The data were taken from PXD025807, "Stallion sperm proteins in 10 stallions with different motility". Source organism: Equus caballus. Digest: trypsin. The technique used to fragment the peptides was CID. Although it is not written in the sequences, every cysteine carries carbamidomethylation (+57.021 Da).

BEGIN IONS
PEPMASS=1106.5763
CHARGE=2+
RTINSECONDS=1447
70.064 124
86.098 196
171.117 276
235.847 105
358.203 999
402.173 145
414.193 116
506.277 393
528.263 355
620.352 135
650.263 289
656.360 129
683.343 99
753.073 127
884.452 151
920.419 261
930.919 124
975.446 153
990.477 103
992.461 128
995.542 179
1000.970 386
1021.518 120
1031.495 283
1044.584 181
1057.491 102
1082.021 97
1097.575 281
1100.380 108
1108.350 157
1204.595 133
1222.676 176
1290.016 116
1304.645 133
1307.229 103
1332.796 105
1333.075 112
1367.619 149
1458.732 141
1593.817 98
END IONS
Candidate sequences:
* IGHPTLLLYVDAGPETMTQR [90%]
Molecular formula: C98H158N26O30S; Precursor error: +1.0 ppm; Explained intensity: 22%; Bond coverage: 5 of 19; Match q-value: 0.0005; Measured neutral mass: 2211.138 Da; Stretches of unproven order: I1-G2, H3-T5, Y9-D11, A12-R20
Explained peaks: {"b5": 506.277, "p-18(2+)": 1097.575, "Imm-L/I": 86.098, "b11": 1222.676, "y12": 1367.619, "Imm-P": 70.064, "y18(2+)": 1021.518, "y9": 990.477, "y14": 1593.817}